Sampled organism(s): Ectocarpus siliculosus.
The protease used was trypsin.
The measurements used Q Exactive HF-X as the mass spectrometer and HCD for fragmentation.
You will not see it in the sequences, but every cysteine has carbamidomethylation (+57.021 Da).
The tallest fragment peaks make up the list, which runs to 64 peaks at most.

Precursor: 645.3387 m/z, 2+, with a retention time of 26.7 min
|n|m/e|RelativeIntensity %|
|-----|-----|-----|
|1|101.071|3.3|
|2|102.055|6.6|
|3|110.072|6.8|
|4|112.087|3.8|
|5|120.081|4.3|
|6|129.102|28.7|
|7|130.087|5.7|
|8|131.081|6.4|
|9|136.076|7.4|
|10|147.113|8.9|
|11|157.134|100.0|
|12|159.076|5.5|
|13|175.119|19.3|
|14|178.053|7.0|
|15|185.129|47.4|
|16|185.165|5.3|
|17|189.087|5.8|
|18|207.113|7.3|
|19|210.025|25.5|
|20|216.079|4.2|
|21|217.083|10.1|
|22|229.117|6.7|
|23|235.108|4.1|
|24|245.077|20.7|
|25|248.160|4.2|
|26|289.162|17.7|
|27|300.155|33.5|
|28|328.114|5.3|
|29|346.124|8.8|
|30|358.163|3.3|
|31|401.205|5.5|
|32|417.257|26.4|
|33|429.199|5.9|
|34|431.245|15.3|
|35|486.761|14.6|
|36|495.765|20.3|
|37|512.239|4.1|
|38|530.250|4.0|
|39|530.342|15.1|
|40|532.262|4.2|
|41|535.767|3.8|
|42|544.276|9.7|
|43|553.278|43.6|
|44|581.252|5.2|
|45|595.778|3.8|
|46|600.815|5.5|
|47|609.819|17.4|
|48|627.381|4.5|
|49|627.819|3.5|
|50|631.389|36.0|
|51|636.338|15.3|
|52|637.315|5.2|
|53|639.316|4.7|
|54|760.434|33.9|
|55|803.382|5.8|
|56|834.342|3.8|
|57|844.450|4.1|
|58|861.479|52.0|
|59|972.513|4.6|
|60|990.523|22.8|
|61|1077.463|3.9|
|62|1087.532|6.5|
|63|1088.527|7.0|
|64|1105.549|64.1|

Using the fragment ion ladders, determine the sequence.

Precursor neutral mass is 1288.663 Da (m/z 645.3387, charge state 2+).

y series, C-terminal residue first, counted from water plus a proton (19.018):
y1 175.119: +156.101 = R
y2 289.162: +114.043 = N
y3 417.257: +128.095 = K
y4 530.342: +113.085 = L/I
y5 631.389: +101.047 = T
y6 760.434: +129.045 = E
y7 861.479: +101.045 = T
y8 990.523: +129.044 = E
y9 1105.549: +115.026 = D
Interval from the last y ion to the full peptide (MH+): 184.12 = a mass that would fit A + L/I

The b series is read from the N-terminus and starts from a proton (1.007):
b2 185.129: +184.122 = a mass that would fit A + L/I
b3 300.155: +115.026 = D
b4 429.199: +129.044 = E
b5 530.250: +101.051 = T

Result: (184.122 Da)DETETLKNR, incomplete where a mass is shown. Mass does not tell L from I, so L stands for either.

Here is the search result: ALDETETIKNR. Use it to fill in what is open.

184.122: AL, 184.121 by calculation
Total: 1288.662 Da calculated, 1288.663 Da from the precursor.

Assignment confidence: firm
Matched peaks: y1 = 175.119 | y2 = 289.162 | y3 = 417.257 | y4 = 530.342 | y5 = 631.389 | y6 = 760.434 | y7 = 861.479 | y7++ = 431.245 | y8 = 990.523 | y8++ = 495.765 | y9 = 1105.549 | y9++ = 553.278 | y10++ = 609.819 | b2 = 185.129 | b3 = 300.155 | b4 = 429.199 | b5 = 530.250 | y7-NH3 = 844.450 | y8-H2O = 972.513 | y8-H2O++ = 486.761 | y9-H2O = 1087.532 | y9-NH3 = 1088.527 | y9-H2O++ = 544.276 | y10-H2O++ = 600.815 | b5-H2O = 512.239 | a2 = 157.134 | a4 = 401.205 | prec-H2O++ = 636.338 | int DE-CO = 217.083 | int LD = 229.117 | int DE = 245.077 | int DET-H2O = 328.114 | int DET = 346.124 | int LDE = 358.163 | Imm-E = 102.055 | Imm-R-NH3 = 112.087